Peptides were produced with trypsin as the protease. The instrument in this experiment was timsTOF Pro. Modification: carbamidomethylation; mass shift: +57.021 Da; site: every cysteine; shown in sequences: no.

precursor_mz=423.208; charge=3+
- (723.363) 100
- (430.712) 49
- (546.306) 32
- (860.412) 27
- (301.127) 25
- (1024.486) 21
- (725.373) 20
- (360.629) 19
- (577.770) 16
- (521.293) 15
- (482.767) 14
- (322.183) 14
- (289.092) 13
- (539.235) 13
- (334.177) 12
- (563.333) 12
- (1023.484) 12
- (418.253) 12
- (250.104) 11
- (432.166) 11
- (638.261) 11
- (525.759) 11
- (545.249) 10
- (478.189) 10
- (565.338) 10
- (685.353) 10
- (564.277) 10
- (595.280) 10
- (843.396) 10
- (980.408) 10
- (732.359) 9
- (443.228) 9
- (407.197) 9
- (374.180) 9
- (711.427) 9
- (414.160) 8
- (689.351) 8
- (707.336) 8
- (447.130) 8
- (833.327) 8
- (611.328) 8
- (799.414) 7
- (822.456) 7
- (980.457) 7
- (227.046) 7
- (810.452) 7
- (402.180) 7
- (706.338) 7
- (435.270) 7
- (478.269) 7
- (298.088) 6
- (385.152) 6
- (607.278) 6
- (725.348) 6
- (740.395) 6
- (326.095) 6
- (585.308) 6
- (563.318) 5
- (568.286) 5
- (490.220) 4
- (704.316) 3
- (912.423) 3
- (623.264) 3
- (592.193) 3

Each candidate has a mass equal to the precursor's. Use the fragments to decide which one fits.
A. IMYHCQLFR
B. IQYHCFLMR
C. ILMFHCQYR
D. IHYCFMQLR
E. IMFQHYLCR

A, peptide IMYHCQLFR. Ion types: b and y; matched: 10 for A, 1 for B, 1 for C, 2 for D and 2 for E.

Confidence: 99%
Interpreted peaks: 322.183: y2; 435.270: y3; 563.333: y4; 723.363: y5; 860.412: y6; 430.712: y6++; 1023.484: y7; 577.770: y8++; 545.249: b4; 833.327: b6; 546.306: y4-NH3; 706.338: y5-NH3; 843.396: y6-NH3; 402.180: internal CQL; 432.166: internal MYH; 539.235: internal HCQL